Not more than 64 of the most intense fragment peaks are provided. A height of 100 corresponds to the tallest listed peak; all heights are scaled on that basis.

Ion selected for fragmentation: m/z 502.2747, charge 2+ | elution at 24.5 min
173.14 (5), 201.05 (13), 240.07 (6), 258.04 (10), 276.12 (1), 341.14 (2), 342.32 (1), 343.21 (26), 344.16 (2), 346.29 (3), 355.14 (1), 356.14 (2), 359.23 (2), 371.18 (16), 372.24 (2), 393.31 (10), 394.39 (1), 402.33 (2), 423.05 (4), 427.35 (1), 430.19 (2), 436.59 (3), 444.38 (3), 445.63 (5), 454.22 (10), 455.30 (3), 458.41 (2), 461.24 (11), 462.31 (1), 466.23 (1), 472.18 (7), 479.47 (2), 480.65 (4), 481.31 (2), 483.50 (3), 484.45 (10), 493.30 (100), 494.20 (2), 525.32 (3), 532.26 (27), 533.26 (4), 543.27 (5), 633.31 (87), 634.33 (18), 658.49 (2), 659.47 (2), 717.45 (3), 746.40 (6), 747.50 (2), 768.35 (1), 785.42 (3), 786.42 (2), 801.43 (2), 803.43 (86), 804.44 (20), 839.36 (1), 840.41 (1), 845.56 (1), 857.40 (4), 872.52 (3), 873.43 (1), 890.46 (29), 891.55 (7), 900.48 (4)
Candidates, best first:
- ISGLTADQAK (firm, 99%)
Modifications: none
Theoretical neutral mass: 1002.5346 Da
Precursor mass error: +0.3 ppm
Bonds covered: 8 of 9
Taxon: Butyrivibrio fibrisolvens
Order not fixed by the main ion series: Q8-A9
Fragment ions: [(173.14, "a2"), (201.05, "b2"), (240.07, "b3-H2O"), (258.04, "b3"), (343.21, "a4"), (346.29, "y3"), (371.18, "b4"), (372.24, "b4 M+1"), (393.31, "y8-H2O²⁺"), (402.33, "y8²⁺"), (454.22, "b5-H2O"), (455.30, "b5-H2O M+1"), (461.24, "y4"), (462.31, "y4 M+1"), (472.18, "b5"), (493.30, "p-H2O²⁺"), (525.32, "b6-H2O"), (532.26, "y5"), (533.26, "y5 M+1"), (543.27, "b6"), (633.31, "y6"), (634.33, "y6 M+1"), (746.40, "y7"), (747.50, "y7 M+1"), (785.42, "y8-H2O"), (803.43, "y8"), (804.44, "y8 M+1"), (857.40, "b9"), (872.52, "y9-H2O"), (890.46, "y9"), (891.55, "y9 M+1")]

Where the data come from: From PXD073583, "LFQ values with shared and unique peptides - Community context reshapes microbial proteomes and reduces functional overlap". Experimental condition: medium: YCFA medium. The peptides come from proteins digested with trypsin. Method used for fragmentation: CID. Expect fragment mass errors of up to 0.5 m/z.